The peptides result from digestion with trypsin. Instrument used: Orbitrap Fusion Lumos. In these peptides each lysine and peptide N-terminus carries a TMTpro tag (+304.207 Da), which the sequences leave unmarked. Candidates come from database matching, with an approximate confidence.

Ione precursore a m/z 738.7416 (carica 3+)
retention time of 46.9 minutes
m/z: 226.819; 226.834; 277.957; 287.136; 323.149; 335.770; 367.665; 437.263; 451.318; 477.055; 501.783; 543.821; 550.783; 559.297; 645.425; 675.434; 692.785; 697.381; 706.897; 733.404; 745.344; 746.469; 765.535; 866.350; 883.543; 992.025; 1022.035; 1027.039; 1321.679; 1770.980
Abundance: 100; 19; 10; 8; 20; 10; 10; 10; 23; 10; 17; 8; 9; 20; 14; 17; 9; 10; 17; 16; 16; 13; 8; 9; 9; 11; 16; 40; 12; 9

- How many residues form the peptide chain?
  14 residues long.

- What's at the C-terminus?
  Lysine, symbol K.

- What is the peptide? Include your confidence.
  GGILTHVDDEERHK, very high

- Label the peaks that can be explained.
  437.263 y4²⁺
451.318 y1
501.783 y5²⁺
550.783 y6-NH3²⁺
559.297 y6²⁺
645.425 b4
746.469 b5